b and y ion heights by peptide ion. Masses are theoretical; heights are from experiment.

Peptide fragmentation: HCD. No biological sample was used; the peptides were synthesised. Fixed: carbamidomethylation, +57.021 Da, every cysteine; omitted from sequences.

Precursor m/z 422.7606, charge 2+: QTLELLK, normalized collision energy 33
1. {147.113, 100} y1
2. {230.114, 4} b2
3. {260.197, 73} y2
4. {308.207, 2} y5^2+
5. {343.198, 1} b3
6. {358.731, 1} y6^2+
7. {373.281, 34} y3
8. {472.240, 3} b4
9. {502.324, 49} y4
10. {615.408, 31} y5
11. {716.455, 8} y6

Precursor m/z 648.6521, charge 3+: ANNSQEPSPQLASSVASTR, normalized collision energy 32
1. {175.119, 100} y1
2. {182.103, 1} y3^2+
3. {186.087, 7} b2
4. {300.130, 5} b3
5. {310.672, 3} y6^2+
6. {363.199, 13} y3
7. {387.162, 18} b4
8. {434.236, 45} y4
9. {446.248, 5} y9^2+
10. {510.278, 2} y10^2+
11. {515.221, 9} b5
12. {533.304, 22} y5
13. {558.804, 17} y11^2+
14. {620.336, 26} y6
15. {644.263, 15} b6
16. {650.846, 2} y13^2+
17. {707.368, 75} y7
18. {715.368, 10} y14^2+
19. {741.316, 2} b7
20. {778.405, 72} y8
21. {779.397, 8} y15^2+
22. {828.348, 5} b8
23. {891.489, 9} y9
24. {1019.548, 5} y10
25. {1053.460, 8} b10
26. {1116.601, 7} y11
27. {1237.581, 1} b12
28. {1300.686, 1} y13

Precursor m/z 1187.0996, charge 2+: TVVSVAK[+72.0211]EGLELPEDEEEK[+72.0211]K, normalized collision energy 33
1. {147.113, 8} y1
2. {201.123, 37} b2
3. {300.192, 14} b3
4. {347.229, 25} y2
5. {387.224, 16} b4
6. {476.271, 10} y3
7. {605.314, 9} y4
8. {734.357, 16} y5
9. {849.384, 14} y6
10. {978.426, 5} y7
11. {1075.479, 100} y8
12. {1188.563, 33} y9
13. {1317.606, 11} y10
14. {1430.690, 5} y11
15. {1487.711, 23} y12
16. {1616.754, 10} y13

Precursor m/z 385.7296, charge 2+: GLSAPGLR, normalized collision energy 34
1. {171.113, 29} b2
2. {175.119, 100} y1
3. {221.642, 11} y4^2+
4. {257.161, 4} y5^2+
5. {258.145, 32} b3
6. {288.203, 9} y2
7. {300.677, 8} y6^2+
8. {345.224, 5} y3
9. {442.277, 45} y4
10. {513.314, 11} y5
11. {600.346, 63} y6

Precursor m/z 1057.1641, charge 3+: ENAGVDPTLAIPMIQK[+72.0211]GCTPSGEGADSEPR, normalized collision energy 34
1. {175.119, 100} y1
2. {244.093, 29} b2
3. {272.172, 41} y2
4. {488.246, 38} y4
5. {731.332, 27} y7
6. {1035.006, 32} b19^2+
7. {1081.552, 25} b11
8. {1101.481, 77} y11
9. {1101.512, 24} y20^2+
10. {1202.528, 30} y12
11. {1419.580, 15} y14

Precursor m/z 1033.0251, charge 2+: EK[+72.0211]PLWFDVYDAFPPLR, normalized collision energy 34
1. {175.119, 72} y1
2. {288.203, 15} y2
3. {330.166, 54} b2
4. {385.256, 11} y3
5. {427.219, 16} b3
6. {482.309, 94} y4
7. {540.303, 9} b4
8. {700.414, 57} y6
9. {815.441, 27} y7
10. {978.504, 41} y8
11. {1077.573, 57} y9
12. {1192.600, 69} y10
13. {1339.668, 100} y11
14. {1525.747, 58} y12
15. {1638.832, 11} y13
16. {1735.884, 65} y14

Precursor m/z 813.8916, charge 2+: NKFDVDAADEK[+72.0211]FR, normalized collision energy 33
1. {175.119, 28} y1
2. {243.145, 26} b2
3. {322.187, 5} y2
4. {390.214, 25} b3
5. {505.241, 11} b4
6. {522.303, 10} y3
7. {604.309, 7} b5
8. {651.346, 37} y4
9. {719.336, 5} b6
10. {756.870, 9} y12^2+
11. {766.373, 13} y5
12. {837.410, 22} y6
13. {861.410, 2} b8
14. {908.447, 53} y7
15. {976.437, 1} b9
16. {1023.474, 68} y8
17. {1122.543, 40} y9
18. {1237.570, 79} y10
19. {1384.638, 100} y11

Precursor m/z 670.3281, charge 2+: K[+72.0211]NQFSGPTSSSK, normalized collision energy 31
1. {147.113, 28} y1
2. {234.145, 21} y2
3. {315.166, 100} b2
4. {321.177, 14} y3
5. {408.209, 23} y4
6. {443.225, 48} b3
7. {466.727, 3} b8^2+
8. {509.257, 10} y5
9. {513.249, 7} y10^2+
10. {570.270, 1} y11^2+
11. {590.293, 10} b4
12. {606.309, 44} y6
13. {663.331, 81} y7
14. {734.347, 1} b6
15. {750.363, 86} y8
16. {897.431, 88} y9
17. {932.447, 1} b8
18. {1019.479, 1} b9
19. {1025.490, 67} y10
20. {1106.511, 1} b10
21. {1139.533, 32} y11
22. {1193.543, 2} b11

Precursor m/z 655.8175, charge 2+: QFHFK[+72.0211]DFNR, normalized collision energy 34
1. {175.119, 100} y1
2. {276.132, 7} y4^2+
3. {276.134, 7} b2
4. {289.162, 8} y2
5. {436.230, 29} y3
6. {518.254, 16} y7^2+
7. {551.257, 21} y4
8. {751.373, 44} y5
9. {898.442, 62} y6
10. {1035.501, 37} y7

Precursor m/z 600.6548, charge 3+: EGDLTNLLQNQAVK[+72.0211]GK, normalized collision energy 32
1. {147.113, 68} y1
2. {204.134, 45} y2
3. {302.098, 20} b3
4. {404.250, 100} y3
5. {408.732, 4} y7^2+
6. {415.182, 8} b4
7. {503.319, 55} y4
8. {516.230, 5} b5
9. {529.304, 32} y9^2+
10. {574.356, 73} y5
11. {630.273, 22} b6
12. {702.414, 16} y6
13. {743.357, 30} b7
14. {816.457, 46} y7
15. {827.426, 5} b15^2+
16. {856.441, 8} b8
17. {944.516, 29} y8
18. {984.500, 4} b9
19. {1057.600, 11} y9
20. {1170.684, 2} y10
21. {1226.601, 2} b11

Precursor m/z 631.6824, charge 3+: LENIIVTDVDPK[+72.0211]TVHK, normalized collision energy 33
1. {147.113, 35} y1
2. {243.134, 46} b2
3. {284.172, 11} y2
4. {357.177, 61} b3
5. {383.240, 5} y3
6. {391.232, 30} y6^2+
7. {448.745, 10} y7^2+
8. {470.261, 22} b4
9. {484.288, 13} y4
10. {498.280, 7} y8^2+
11. {555.793, 6} y9^2+
12. {583.345, 6} b5
13. {606.317, 7} y10^2+
14. {655.851, 6} y11^2+
15. {712.393, 5} y12^2+
16. {781.457, 100} y6
17. {783.461, 6} b7
18. {896.484, 36} y7
19. {898.488, 5} b8
20. {995.552, 16} y8
21. {997.556, 3} b9
22. {1110.579, 18} y9
23. {1211.627, 40} y10
24. {1310.695, 18} y11
25. {1423.779, 7} y12

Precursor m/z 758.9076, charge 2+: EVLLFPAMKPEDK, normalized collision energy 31
1. {147.113, 74} y1
2. {229.118, 56} b2
3. {262.140, 14} y2
4. {342.202, 89} b3
5. {391.182, 1} y3
6. {455.286, 15} b4
7. {488.235, 71} y4
8. {515.294, 1} b9^2+
9. {531.768, 4} y9^2+
10. {588.310, 3} y10^2+
11. {616.330, 11} y5
12. {628.341, 4} b11^2+
13. {699.408, 5} b6
14. {747.371, 7} y6
15. {818.408, 9} y7
16. {915.460, 100} y8
17. {1062.529, 30} y9
18. {1175.613, 11} y10
19. {1255.676, 11} b11
20. {1288.697, 5} y11
21. {1370.702, 7} b12